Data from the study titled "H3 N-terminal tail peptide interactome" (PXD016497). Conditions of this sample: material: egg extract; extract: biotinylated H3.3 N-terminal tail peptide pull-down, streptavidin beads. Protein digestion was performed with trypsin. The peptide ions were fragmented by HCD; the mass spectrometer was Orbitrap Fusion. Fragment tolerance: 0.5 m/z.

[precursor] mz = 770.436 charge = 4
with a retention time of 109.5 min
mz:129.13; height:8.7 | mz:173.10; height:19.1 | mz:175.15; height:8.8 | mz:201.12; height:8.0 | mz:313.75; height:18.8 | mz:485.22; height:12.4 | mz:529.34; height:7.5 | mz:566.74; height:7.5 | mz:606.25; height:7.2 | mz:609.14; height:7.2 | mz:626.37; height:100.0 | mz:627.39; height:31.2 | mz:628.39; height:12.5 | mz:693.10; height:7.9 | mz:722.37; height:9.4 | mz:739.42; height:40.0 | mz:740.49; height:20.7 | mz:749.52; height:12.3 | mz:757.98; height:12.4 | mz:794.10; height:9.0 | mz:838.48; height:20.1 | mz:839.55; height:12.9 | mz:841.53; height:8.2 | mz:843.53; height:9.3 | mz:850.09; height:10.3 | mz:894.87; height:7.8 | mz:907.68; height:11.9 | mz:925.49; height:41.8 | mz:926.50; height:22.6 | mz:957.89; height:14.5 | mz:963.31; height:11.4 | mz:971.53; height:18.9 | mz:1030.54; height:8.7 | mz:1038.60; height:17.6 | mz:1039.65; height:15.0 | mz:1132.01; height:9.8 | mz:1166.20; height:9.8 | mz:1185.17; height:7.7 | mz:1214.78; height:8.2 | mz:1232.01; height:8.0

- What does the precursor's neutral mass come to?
  3077.715 Da, from (m/z − 1.00728) × 4.

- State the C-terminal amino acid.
  Residue: arginine (R).

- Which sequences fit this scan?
  TVGNIVTGTDKQTQAAIDAGVLSVLPQLLR (almost certain, 99%)

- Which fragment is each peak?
  a2 at 173.10 | y1 at 175.15 | y5 2+ at 313.75 | b5 at 485.22 | y4 at 529.34 | y5 at 626.37 | y5 M+1 at 627.39 | y6-NH3 or b14 2+ at 722.37 | y6 at 739.42 | y6 M+1 at 740.49 | b15 2+ at 757.98 | y7 at 838.48 | y7 M+1 at 839.55 | b9 at 843.53 | b17 2+ at 850.09 | b18 2+ at 907.68 | y8 at 925.49 | y8 M+1 at 926.50 | b20 2+ at 971.53 | y9 at 1038.60

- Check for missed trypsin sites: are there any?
  Missed cleavage count: 1; located after K11.

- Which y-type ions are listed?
  y1, y4, y5, y6, y7, y8 and y9.

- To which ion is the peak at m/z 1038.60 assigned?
  m/z 1038.60 is assigned as y9, that is, the last 9 residues (LSVLPQLLR), charge 1+.

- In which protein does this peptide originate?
  Importin subunit alpha-1 (kpna2, P52171), residues 309 to 338 (shared; other genes: 3).